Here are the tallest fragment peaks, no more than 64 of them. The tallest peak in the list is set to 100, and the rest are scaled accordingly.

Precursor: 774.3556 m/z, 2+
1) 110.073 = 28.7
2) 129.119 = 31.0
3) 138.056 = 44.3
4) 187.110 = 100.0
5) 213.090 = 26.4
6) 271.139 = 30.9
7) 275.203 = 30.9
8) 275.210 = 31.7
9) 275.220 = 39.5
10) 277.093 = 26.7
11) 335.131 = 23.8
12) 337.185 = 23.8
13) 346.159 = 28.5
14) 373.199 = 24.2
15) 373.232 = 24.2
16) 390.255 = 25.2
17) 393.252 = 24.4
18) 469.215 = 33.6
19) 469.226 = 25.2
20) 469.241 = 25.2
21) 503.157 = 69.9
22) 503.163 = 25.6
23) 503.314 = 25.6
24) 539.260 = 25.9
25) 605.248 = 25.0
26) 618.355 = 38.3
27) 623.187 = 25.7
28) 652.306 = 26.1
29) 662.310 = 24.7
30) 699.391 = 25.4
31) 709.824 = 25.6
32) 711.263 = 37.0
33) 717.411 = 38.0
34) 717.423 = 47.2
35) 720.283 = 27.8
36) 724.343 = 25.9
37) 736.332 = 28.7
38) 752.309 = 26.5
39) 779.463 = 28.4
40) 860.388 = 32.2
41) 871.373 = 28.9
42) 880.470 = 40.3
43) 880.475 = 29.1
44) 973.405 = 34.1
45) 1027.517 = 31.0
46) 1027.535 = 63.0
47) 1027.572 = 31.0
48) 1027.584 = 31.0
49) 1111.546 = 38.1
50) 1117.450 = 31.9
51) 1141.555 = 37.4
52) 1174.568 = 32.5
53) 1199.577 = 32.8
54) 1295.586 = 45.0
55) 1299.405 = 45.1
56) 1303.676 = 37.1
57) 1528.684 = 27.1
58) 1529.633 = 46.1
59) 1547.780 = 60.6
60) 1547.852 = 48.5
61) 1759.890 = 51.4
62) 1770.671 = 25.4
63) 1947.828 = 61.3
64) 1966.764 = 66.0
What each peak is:
275.21: y2
373.20: y3-NH3
503.31: y4
618.36: y5
652.31: y10^2
699.39: y6-H2O
709.82: y11^2
717.41: y6
880.48: y7
1027.54: y8
1174.57: y9
Sequence: EDEM(ox)FYVDLDKK (confidence 90%)
Elemental formula: C68H102N14O25S
Intensity explained: 16%
Cleavages seen: 9 of 11
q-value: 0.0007
From protein: HLA class II histocompatibility antigen, DP alpha 1 chain (HLA-DPA1, P20036)
Protein positions: 59-70
Taxon: Homo sapiens
Precursor neutral mass: 1546.697 Da
Residues whose order the peaks leave open: L9-D10

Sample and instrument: Derived from Homo sapiens. Sample details: run type: fraction series; strain: IHW09084; material: HLA-homozygous B lymphoblastoid cells; medium: RPMI with 15% fetal bovine serum and sodium pyruvate; extract: HLA-DQ-bound peptides (SPVL3 antibody affinity eluate); fraction: RP-HPLC fraction 21. No protease was used to prepare these peptides. What were the spectra measured on? TripleTOF 5600.